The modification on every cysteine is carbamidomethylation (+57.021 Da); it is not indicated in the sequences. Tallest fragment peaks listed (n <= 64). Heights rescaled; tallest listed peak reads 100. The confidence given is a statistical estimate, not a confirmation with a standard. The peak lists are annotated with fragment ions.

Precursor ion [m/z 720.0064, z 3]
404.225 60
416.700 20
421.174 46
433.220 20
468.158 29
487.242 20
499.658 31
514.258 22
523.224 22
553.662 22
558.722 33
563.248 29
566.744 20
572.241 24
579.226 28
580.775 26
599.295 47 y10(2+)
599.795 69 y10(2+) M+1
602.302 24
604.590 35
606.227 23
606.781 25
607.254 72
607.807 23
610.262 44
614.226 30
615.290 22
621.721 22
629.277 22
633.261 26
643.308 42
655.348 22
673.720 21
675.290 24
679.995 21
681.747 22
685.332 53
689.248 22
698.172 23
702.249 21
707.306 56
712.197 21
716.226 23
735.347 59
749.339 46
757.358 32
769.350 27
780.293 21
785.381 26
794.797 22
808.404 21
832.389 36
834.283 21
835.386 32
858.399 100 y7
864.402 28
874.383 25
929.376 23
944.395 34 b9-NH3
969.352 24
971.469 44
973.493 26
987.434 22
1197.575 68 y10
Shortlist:
* FANVDVNNSPELAETCHIK, 50%

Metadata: Recorded for this sample: organism: Macaca fascicularis; material: sperm. Protease used: trypsin. Mass spectrometer: timsTOF Pro.